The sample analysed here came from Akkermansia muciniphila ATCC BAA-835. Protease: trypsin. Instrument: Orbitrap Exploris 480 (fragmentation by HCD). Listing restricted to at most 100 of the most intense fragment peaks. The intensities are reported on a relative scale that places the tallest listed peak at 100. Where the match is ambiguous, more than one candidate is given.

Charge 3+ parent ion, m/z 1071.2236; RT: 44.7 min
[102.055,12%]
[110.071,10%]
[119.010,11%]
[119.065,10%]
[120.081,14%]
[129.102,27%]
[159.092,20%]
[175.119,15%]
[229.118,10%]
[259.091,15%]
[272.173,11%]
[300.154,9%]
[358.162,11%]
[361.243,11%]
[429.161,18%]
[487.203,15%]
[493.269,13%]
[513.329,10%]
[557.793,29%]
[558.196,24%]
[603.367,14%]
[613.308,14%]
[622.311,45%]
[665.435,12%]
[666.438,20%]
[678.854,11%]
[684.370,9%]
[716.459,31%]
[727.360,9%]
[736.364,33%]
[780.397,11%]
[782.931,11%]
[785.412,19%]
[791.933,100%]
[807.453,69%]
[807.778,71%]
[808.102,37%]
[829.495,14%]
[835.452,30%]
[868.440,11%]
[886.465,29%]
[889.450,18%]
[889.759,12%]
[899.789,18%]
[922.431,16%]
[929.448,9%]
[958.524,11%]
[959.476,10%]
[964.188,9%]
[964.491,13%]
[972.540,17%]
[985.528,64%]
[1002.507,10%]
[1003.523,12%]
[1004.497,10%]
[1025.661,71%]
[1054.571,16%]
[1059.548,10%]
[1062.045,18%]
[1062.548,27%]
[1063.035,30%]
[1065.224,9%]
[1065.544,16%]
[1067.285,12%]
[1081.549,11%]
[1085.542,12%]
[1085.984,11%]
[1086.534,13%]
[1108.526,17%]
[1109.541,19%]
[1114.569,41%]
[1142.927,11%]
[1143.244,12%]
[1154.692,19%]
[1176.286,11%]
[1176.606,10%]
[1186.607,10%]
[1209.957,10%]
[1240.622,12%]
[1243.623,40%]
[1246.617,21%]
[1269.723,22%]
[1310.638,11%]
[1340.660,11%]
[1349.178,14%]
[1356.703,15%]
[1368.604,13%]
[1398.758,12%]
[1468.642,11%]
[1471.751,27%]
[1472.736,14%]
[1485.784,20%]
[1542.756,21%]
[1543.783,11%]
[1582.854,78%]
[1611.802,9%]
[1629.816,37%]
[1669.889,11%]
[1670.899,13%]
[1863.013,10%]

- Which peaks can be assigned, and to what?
  361.243,y3
603.367,y5
716.459,y6
1025.661,y9
513.329,y9^2
1154.692,y10
1269.723,y11
1398.758,y12
1485.784,y13
1582.854,y14
791.933,y14^2
1669.889,y15
835.452,y15^2
684.370,b6
785.412,b7
886.465,b8
985.528,b9
493.269,b9^2
1114.569,b10
557.793,b10^2
1243.623,b11
622.311,b11^2
1356.703,b12
678.854,b12^2
1471.751,b13
736.364,b13^2
1542.756,b14
1629.816,b15
129.102,y1-H2O
782.931,y14-H2O^2
1349.178,y25-NH3^2
868.440,b8-H2O
613.308,b11-H2O^2
727.360,b13-H2O^2
1611.802,b15-H2O
1065.224,precursor-H2O^3
1065.544,precursor-NH3^3
229.118,int(LD)
259.091,int(EE)
300.154,int(LDA)
358.162,int(VEE)
429.161,int(PSED)
487.203,int(EELD)
102.055,immonium E
1670.899,y15+i

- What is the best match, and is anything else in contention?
  1. LLDRDATTVEELDASPSEDEPLVLELTLK (99%)

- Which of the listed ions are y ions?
  y3, y5, y6, y9, y10, y11, y12, y13, y14 and y15.

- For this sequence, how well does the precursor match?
  Calculated m/z 1071.2204 implies an error of +2.9 ppm.

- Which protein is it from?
  PDZ domain-containing protein (Amuc_2107, B2UPN8), residues 1315 to 1343.